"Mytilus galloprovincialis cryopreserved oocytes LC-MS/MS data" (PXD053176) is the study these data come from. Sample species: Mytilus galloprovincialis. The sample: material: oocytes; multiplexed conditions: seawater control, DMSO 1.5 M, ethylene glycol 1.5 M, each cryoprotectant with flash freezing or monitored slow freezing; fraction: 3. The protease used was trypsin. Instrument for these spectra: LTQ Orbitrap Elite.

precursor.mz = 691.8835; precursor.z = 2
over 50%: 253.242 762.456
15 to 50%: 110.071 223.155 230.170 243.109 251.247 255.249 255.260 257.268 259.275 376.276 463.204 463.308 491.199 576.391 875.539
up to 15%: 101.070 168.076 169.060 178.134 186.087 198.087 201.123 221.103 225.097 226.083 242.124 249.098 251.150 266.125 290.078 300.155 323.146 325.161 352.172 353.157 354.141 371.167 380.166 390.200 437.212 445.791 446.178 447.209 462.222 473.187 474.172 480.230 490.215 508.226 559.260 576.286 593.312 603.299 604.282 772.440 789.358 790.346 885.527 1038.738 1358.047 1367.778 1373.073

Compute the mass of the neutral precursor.
1381.752 Da = 2 × (m/z − 1.00728).

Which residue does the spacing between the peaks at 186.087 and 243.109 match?
That is a gap of 57.022, so it matches glycine (G) (residue mass 57.021).

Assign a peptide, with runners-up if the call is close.
1. QGGQHIADISK[TMT6plex], probability 99%

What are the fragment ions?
[(376.276, "y1"), (463.308, "y2"), (576.391, "y3"), (762.456, "y5"), (875.539, "y6"), (186.087, "b2"), (243.109, "b3"), (371.167, "b4"), (508.226, "b5"), (168.076, "b2-18"), (169.060, "b2-17"), (225.097, "b3-18"), (226.083, "b3-17"), (353.157, "b4-18"), (354.141, "b4-17"), (490.215, "b5-18"), (491.199, "b5-17"), (603.299, "b6-18"), (604.282, "b6-17"), (789.358, "b8-18"), (790.346, "b8-17"), (101.070, "a1"), (480.230, "a5"), (300.155, "internal IAD"), (323.146, "internal GQH"), (380.166, "internal GGQH"), (437.212, "internal HIAD"), (110.071, "imm. H"), (230.170, "cleaved tag")]

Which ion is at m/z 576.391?
Assignment for m/z 576.391: y3, i.e. the last 3 residues (ISK), charge 1+.

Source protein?
Vitellogenin (MGAL_10B083961, A0A8B6F3S5), residues 1790 to 1800.

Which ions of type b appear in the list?
b2, b3, b4 and b5.